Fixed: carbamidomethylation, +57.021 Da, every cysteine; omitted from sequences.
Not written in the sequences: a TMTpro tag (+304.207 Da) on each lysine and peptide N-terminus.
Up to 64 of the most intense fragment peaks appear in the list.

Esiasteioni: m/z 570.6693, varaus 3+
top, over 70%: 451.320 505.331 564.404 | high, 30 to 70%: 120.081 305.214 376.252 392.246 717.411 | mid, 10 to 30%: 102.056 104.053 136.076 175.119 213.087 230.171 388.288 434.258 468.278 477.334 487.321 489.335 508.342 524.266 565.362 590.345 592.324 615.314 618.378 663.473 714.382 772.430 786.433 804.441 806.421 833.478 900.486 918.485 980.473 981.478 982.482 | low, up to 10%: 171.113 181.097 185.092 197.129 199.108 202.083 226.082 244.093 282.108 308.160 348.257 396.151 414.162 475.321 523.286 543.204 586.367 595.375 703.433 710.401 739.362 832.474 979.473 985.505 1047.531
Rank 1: SLPDSNEVLK 0.99
Modified residues: only the fixed ones
Monoisotopic mass: 1708.9856 Da
Stretches of unproven order: P3-D4
Assigned peaks: {"102.056": "Imm-E", "185.092": "internal PD-CO", "202.083": "internal SN", "213.087": "internal PD", "226.082": "internal NE-H2O", "244.093": "internal NE", "305.214": "cleaved tag", "392.246": "b1", "414.162": "internal PDSN", "451.320": "y1", "477.334": "a2", "487.321": "b2-H2O", "505.331": "b2", "543.204": "internal PDSNE", "564.404": "y2", "663.473": "y3", "717.411": "b4", "786.433": "b5-H2O", "804.441": "b5", "918.485": "b6", "1047.531": "b7"}
Likely also present: YM[Oxidation]VVQGEAGAVIR, charge 3, m/z 571.65; its peaks: y1 175.119, y6 586.367, b2 615.314, b3 714.382, y8 772.430, y9 900.486

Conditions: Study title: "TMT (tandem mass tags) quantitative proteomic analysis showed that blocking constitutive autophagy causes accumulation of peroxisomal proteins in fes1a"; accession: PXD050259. The sample material stems from Arabidopsis thaliana. Sample conditions: material: seedlings; medium: MS solid medium. The digest was prepared with trypsin. Spectra were acquired by HCD fragmentation; the instrument was Q Exactive HF.